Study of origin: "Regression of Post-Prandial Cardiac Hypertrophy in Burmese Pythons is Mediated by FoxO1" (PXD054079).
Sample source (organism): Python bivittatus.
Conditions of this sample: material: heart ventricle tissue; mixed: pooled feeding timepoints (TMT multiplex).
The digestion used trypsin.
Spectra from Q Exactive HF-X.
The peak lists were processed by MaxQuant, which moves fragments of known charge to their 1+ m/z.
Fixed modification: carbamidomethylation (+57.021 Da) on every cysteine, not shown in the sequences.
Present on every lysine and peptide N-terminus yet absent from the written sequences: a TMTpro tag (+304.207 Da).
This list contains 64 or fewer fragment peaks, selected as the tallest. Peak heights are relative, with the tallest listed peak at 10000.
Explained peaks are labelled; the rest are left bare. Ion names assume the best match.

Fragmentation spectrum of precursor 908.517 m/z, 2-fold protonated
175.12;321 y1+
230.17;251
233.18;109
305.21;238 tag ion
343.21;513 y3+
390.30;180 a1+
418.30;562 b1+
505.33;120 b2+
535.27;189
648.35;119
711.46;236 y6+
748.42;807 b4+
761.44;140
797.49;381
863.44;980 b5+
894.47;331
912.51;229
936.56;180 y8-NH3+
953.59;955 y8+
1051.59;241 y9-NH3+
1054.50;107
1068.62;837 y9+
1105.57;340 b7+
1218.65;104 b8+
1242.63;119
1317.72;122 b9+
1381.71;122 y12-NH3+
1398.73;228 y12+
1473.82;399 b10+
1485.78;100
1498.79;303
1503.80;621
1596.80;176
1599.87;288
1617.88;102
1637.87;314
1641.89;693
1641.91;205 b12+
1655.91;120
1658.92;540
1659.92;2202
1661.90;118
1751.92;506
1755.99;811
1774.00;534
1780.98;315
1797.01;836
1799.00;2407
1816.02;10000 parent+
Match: LSQDDLEIVRPAR
Reliability: 99%
Close rivals: none
Molecular formula: C72[13C]7H135N21[15N]2O25; Monoisotopic mass: 1815.0175 Da; Share of listed intensity explained: 58%; Cleavages seen: 9 of 12; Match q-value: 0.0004; Taxon: Python bivittatus; Measured neutral mass: 1815.019 Da